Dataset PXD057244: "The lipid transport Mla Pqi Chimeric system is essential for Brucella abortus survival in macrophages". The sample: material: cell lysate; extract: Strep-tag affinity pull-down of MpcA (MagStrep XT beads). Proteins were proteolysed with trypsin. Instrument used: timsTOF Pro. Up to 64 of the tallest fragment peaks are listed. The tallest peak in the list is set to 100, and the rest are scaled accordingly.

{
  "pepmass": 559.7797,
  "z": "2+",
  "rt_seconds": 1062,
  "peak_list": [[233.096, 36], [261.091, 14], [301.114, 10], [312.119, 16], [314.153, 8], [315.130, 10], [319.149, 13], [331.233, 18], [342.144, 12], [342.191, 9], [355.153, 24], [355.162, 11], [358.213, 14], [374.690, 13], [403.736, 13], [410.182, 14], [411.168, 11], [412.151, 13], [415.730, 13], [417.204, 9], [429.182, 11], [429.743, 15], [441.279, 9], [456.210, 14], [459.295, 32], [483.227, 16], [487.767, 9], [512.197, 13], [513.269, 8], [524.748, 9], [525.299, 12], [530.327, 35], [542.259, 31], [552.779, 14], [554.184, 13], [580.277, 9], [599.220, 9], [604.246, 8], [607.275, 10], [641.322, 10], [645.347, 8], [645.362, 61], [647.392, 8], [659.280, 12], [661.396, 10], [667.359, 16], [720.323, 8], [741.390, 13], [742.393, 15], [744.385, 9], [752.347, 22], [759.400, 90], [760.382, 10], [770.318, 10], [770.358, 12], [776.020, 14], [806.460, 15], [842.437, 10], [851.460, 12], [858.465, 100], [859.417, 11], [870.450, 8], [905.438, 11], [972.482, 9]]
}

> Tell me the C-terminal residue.
It is lysine (K).

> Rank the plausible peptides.
EMVNDAQIAK 0.99

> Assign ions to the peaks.
a2: 233.096
b2: 261.091
int. NDA: 301.114
int. DAQ: 315.130
y3: 331.233
b3-18: 342.144
y8(2+): 429.743
y4-18: 441.279
y4: 459.295
y5: 530.327
y6: 645.362
y7-18: 741.390
y7: 759.400
b7-18: 770.318
y8: 858.465
y9-17: 972.482

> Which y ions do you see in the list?
y3, y4, y5, y6, y7 and y8.

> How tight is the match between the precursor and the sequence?
+1.0 ppm, based on a calculated m/z of 559.7792.

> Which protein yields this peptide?
Ribonucleoside-diphosphate reductase (nrdE, Q577C8), residues 332 to 341.

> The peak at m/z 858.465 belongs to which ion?
Assignment for m/z 858.465: y8, i.e. the last 8 residues (VNDAQIAK), charge 1+.